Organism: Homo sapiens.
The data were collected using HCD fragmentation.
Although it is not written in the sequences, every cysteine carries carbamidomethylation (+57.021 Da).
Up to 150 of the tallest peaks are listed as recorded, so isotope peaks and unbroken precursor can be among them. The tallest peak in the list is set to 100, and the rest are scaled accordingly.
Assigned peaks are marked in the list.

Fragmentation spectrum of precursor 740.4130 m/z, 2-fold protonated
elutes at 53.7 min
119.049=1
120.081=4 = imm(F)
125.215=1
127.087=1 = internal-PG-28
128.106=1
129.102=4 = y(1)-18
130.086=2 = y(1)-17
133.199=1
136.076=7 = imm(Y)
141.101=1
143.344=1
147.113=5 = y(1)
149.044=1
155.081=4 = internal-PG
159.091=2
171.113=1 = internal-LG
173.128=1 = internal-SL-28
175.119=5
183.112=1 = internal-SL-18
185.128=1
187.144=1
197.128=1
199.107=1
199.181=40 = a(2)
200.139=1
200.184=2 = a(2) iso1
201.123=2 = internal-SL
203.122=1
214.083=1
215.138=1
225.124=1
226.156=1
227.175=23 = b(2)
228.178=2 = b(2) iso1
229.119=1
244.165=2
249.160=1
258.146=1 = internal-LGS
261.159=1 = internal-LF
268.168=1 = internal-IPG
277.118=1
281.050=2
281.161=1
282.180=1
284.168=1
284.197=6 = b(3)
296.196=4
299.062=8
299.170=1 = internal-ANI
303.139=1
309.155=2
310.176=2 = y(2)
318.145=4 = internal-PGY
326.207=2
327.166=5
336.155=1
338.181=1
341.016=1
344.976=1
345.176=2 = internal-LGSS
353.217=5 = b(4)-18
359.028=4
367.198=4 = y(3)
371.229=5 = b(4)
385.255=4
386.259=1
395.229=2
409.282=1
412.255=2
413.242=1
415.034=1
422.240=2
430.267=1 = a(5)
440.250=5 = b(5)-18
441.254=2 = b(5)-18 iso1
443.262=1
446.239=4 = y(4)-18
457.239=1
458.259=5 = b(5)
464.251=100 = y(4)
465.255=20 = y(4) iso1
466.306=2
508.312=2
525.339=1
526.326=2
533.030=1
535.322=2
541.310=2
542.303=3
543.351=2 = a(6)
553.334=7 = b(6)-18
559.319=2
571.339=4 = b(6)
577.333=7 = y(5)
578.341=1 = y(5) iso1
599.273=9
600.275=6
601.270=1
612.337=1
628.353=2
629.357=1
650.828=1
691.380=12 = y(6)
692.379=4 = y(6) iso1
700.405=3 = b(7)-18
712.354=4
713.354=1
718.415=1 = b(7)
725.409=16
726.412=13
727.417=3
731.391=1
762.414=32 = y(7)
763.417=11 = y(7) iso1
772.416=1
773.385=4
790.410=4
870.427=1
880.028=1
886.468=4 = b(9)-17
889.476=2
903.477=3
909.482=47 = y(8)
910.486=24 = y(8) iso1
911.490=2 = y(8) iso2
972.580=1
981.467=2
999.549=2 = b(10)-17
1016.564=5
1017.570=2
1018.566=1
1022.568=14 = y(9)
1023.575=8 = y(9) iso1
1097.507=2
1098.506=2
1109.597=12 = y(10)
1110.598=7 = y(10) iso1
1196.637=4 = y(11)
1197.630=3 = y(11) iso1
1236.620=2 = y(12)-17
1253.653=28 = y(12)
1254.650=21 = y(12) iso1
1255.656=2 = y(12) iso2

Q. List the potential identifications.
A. LLGSSLFANIPGYK
Confidence in the match: 0.99

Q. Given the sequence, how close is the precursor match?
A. The calculated value is m/z 740.4139, and the resulting error is -1.3 ppm.

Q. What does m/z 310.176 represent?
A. Peak at m/z 310.176, assigned y(2): the last 2 residues (YK), charge 1+.

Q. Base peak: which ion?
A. The peak at m/z 464.251 is assigned to y(4), which represents the last 4 residues (PGYK), charge 1+.

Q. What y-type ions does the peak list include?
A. y1, y2, y3, y4, y5, y6, y7, y8, y9, y10, y11 and y12.